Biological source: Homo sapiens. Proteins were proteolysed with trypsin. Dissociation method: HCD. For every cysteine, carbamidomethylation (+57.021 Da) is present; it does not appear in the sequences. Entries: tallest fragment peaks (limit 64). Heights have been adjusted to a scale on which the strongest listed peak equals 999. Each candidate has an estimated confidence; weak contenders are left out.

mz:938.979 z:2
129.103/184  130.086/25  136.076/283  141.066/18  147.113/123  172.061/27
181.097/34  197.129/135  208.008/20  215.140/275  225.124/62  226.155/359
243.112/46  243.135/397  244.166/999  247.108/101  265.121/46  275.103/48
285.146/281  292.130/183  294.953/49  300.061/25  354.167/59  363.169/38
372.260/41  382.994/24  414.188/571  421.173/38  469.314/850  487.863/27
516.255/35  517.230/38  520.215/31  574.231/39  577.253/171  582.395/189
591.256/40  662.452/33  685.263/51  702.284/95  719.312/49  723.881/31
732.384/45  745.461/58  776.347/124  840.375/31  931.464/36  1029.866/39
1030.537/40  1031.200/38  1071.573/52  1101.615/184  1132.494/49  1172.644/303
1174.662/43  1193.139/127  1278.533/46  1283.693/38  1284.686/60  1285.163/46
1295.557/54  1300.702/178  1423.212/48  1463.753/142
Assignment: [+42.0106]-ELEYQANNQYIPKPK [99%]
Intensity explained: 79%
Bonds covered: 12 of 14
Source protein: UDP-glucuronic acid decarboxylase 1 (UXS1, Q8NBZ7)
Protein positions: 394-408
Species: Homo sapiens
Fragment annotation:
129.10 y1-H2O
130.09 y1-NH3
136.08 Y immonium
147.11 y1
172.06 b1
215.14 int. LE-CO
225.12 int. LE-H2O
226.16 y2-H2O
243.14 int. LE
244.17 y2
285.15 b2
292.13 int. YQ
363.17 int. YQA
372.26 y3
414.19 b3
421.17 int. EYQ
469.31 y4
520.22 int. NNQY
577.25 b4
582.40 y5
732.38 y12(2+)
745.46 y6
776.35 b6
1101.62 y9
1132.49 b9
1172.64 y10
1278.53 b10-NH3
1295.56 b10
1300.70 y11
1463.75 y12